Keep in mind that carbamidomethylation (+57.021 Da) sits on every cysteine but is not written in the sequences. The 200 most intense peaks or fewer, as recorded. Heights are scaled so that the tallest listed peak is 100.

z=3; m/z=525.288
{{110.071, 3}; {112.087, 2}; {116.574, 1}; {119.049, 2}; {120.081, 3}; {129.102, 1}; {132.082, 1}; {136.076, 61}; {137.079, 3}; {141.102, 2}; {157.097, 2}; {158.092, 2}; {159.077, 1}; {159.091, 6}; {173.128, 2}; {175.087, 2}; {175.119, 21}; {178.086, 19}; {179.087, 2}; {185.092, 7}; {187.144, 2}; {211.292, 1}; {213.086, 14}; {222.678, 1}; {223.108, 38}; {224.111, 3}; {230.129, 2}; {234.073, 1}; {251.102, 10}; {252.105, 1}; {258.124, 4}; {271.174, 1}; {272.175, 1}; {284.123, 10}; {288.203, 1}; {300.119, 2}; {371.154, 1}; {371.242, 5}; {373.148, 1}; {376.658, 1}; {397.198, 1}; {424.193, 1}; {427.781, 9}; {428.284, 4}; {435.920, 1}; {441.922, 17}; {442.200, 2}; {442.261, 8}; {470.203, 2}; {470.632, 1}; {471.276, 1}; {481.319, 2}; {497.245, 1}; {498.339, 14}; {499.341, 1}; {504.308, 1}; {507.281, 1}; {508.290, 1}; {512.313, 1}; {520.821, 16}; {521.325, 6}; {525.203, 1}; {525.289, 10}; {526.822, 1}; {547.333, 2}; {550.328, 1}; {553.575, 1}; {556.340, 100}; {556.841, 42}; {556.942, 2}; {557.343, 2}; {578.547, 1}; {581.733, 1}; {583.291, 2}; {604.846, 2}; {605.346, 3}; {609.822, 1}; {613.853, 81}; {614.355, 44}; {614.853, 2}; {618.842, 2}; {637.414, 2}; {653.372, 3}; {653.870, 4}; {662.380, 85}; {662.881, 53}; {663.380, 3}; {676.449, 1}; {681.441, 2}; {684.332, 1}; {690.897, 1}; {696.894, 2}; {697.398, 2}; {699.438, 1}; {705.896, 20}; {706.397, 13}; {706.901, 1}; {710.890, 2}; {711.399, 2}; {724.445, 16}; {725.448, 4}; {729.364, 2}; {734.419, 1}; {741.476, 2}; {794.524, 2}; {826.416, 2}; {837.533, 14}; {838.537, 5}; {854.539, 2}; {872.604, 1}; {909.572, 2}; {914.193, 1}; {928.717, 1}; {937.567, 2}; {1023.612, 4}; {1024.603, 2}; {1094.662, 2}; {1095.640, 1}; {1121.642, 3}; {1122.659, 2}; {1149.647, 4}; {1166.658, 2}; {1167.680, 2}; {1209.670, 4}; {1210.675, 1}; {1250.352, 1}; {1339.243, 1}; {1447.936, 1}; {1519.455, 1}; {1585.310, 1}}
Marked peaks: 175.119 [y1], 288.203 [y2], 498.339 [y4], 741.476 [y6], 371.242 [y6++], 427.781 [y7++], 520.821 [y8++], 556.340 [y9++], 613.853 [y10++], 662.380 [y11++], 441.922 [y11+++], 705.896 [y12++], 251.102 [b2], 158.092 [y1-NH3], 271.174 [y2-NH3], 637.414 [y5-NH3], 724.445 [y6-NH3], 837.533 [y7-NH3], 1023.612 [y8-NH3], 512.313 [y8-NH3++], 547.333 [y9-H2O++], 1209.670 [y10-NH3], 604.846 [y10-H2O++], 605.346 [y10-NH3++], 653.372 [y11-H2O++], 653.870 [y11-NH3++], 696.894 [y12-H2O++], 223.108 [a2], 525.289 [prec+++], 157.097 [SP-CO internal], 185.092 [SP internal], 213.086 [PD internal], 230.129 [AW-CO internal], 258.124 [AW internal], 284.123 [PDA internal], 300.119 [SPD internal], 371.154 [SPDA internal], 373.148 [DAW internal], 470.203 [PDAW internal], 583.291 [PDAWL internal], 112.087 [R-NH3 immonium], 136.076 [Y immonium], 159.091 [W immonium], 137.079 [Y immonium iso1], 224.111 [a2 iso1], 252.105 [b2 iso1], 428.284 [y7++ iso1], 499.341 [y4 iso1], 521.325 [y8++ iso1], 556.841 [y9++ iso1], 557.343 [y9++ iso2], 614.355 [y10++ iso1], 614.853 [y10++ iso2], 662.881 [y11++ iso1], 663.380 [y11++ iso2], 697.398 [y12-H2O++ iso1], 706.397 [y12++ iso1], 706.901 [y12++ iso2], 725.448 [y6-NH3 iso1], 838.537 [y7-NH3 iso1], 1210.675 [y10-NH3 iso1]
Interpretation: YSPDAWLSRPLLR
ID confidence: firm
Molecular formula: C73H112N20O19
Calculated monoisotopic mass: 1572.8413 Da
Explained intensity: 86%
Bonds covered: 10 of 12
Order not shown by the fragments: S8-R9, P10-L11

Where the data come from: The sample: run type: standard. Fragmentation used: HCD. No biological sample was used; the peptides were synthesised.